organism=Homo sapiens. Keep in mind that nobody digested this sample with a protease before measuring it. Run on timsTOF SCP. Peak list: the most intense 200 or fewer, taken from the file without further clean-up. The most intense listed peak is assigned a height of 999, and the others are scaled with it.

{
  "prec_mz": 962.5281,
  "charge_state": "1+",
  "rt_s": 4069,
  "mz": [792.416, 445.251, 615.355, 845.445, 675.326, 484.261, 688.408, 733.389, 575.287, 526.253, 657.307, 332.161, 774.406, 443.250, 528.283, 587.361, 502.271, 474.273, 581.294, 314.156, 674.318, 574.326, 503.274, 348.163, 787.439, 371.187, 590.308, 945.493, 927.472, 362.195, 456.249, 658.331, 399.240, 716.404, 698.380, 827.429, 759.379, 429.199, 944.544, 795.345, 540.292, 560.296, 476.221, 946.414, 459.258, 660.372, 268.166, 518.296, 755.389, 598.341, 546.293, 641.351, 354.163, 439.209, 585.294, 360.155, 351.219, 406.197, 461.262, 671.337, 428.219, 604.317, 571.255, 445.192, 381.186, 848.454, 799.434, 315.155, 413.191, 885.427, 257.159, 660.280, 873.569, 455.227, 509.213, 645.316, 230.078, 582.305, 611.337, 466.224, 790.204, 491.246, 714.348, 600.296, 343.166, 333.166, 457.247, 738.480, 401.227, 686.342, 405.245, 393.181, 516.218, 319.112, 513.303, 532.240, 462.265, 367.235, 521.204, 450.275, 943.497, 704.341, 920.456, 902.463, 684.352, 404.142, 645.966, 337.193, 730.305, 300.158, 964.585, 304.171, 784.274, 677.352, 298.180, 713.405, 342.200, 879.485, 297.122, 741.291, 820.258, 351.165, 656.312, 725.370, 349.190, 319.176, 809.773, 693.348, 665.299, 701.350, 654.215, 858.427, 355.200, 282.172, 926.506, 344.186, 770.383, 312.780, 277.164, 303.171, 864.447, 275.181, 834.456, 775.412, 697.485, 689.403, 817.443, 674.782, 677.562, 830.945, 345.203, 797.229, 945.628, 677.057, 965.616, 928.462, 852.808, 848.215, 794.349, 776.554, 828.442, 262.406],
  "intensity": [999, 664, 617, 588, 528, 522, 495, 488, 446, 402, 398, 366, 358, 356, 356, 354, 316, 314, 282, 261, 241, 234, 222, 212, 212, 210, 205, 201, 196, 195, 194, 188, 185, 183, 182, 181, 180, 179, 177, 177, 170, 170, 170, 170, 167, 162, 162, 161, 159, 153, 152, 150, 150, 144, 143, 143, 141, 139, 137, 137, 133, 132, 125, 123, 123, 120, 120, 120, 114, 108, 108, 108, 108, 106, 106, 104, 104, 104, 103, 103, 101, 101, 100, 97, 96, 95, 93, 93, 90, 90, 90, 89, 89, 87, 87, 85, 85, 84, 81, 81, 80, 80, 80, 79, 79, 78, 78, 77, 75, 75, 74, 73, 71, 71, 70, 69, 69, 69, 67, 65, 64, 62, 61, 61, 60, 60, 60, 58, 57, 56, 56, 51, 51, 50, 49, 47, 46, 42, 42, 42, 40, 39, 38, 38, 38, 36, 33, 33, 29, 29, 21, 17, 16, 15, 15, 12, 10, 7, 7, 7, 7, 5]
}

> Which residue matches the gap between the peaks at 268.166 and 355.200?
The residue mass of serine (S) is 87.032, which matches the gap of 87.034.

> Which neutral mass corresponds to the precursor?
961.521 Da, where the mass equals 1 times (m/z − 1.00728).

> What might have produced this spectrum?
GLPSFLTEV
Certainty: 0.98

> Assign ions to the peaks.
461.262 (y4), 792.416 (y7), 268.166 (b3), 355.200 (b4), 502.271 (b5), 615.355 (b6), 716.404 (b7), 845.445 (b8), 443.250 (y4-H2O), 677.352 (y6-H2O), 774.406 (y7-H2O), 337.193 (b4-H2O), 484.261 (b5-H2O), 698.380 (b7-H2O), 827.429 (b8-H2O), 474.273 (a5), 587.361 (a6), 688.408 (a7), 817.443 (a8), 945.493 (p-NH3), 298.180 (int LPS), 314.156 (int PSF-H2O), 332.161 (int PSF), 344.186 (int LTE), 445.251 (int LPSF), 491.246 (int FLTE), 546.293 (int PSFLT), 315.155 (int PSF-H2O 13C), 333.166 (int PSF 13C), 462.265 (y4 13C), 503.274 (b5 13C), 689.403 (a7 13C), 775.412 (y7-H2O 13C), 828.442 (b8-H2O 13C)